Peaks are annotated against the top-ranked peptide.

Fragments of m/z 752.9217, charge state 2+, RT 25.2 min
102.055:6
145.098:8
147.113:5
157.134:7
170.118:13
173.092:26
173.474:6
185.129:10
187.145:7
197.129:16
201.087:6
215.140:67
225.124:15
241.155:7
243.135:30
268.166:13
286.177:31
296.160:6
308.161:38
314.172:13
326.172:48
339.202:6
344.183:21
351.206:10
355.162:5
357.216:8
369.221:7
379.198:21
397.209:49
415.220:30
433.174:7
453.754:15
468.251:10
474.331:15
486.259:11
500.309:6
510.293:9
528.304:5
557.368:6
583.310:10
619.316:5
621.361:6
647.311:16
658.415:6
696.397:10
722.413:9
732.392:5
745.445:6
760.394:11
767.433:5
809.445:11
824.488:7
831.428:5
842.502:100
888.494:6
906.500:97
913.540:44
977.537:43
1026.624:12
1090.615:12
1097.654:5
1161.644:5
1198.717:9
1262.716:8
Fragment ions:
102.055 → a1
145.098 → internal-TA-CO
147.113 → y1
157.134 → internal-AL-CO
173.092 → internal-TA
185.129 → internal-AL
215.140 → a2
225.124 → b2-H2O
243.135 → b2
268.166 → internal-ITA-H2O
286.177 → internal-ITA
326.172 → b3-H2O
344.183 → b3
357.216 → internal-TALA
397.209 → b4-H2O
415.220 → b4
433.174 → internal-PSTM(ox)
453.754 → y7++
474.331 → y3
500.309 → a5
510.293 → b5-H2O
528.304 → b5
557.368 → y4-CH4SO
621.361 → y4
647.311 → internal-PSTM(ox)K(hib)
658.415 → y5-CH4SO
696.397 → b7
722.413 → y5
745.445 → y6-CH4SO
760.394 → internal-PSTM(ox)K(hib)I
809.445 → y6
842.502 → y7-CH4SO
888.494 → y7-H2O
906.500 → y7
913.540 → y8-CH4SO
977.537 → y8
1026.624 → y9-CH4SO
1090.615 → y9
1097.654 → y10-CH4SO
1262.716 → y11
Likeliest peptide: EITALAPSTM(ox)K(hib)IK - highly likely, 90%
Bond coverage: 10 of 12
Observed mass: 1503.829 Da
Residues whose order the peaks leave open: E1-I2, K11-I12

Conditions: Source species: Mus musculus. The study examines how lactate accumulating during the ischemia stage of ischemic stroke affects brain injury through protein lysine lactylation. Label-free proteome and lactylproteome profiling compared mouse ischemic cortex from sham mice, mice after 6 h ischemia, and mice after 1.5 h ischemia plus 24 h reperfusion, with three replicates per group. Proteolysis: trypsin. The peptide ions were fragmented by HCD; the mass spectrometer was Q Exactive Plus.